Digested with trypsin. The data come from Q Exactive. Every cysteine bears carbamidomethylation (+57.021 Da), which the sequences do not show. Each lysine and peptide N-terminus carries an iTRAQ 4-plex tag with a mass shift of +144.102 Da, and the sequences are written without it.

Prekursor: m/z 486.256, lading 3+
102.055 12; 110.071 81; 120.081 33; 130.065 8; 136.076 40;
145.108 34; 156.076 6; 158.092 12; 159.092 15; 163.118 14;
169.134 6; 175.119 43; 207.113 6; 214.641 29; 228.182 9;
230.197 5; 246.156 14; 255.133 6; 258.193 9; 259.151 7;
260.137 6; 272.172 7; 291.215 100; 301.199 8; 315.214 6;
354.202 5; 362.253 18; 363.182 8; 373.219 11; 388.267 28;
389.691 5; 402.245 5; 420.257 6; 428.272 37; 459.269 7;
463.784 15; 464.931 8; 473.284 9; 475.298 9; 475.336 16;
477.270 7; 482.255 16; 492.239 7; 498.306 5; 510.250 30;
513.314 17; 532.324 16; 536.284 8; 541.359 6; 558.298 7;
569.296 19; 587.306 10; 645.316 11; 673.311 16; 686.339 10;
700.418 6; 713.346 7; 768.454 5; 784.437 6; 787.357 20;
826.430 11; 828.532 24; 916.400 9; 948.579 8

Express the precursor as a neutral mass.
Evaluating 3 × (m/z − 1.00728) gives 1455.746 Da.

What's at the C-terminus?
The residue is lysine (K).

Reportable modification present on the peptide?
The answer is no.

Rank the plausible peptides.
MSFYNELHK
Confidence in the match: 99%

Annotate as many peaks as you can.
102.055 is immonium E, 110.071 is immonium H, 120.081 is immonium F, 136.076 is immonium Y, 145.108 is intact tag, 214.641 is y2²⁺, 291.215 is y1, 363.182 is b2, 428.272 is y2, 482.255 is a3, 492.239 is b3-H2O, 510.250 is b3, 541.359 is y3, 645.316 is a4, 673.311 is b4, 784.437 is y5, 787.357 is b5, 916.400 is b6

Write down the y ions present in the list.
y1, y2, y3 and y5.

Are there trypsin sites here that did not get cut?
No missed cleavages.

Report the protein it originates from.
Nucleoporin NUP188 (Nup188, Q6ZQH8), residues 471 to 479.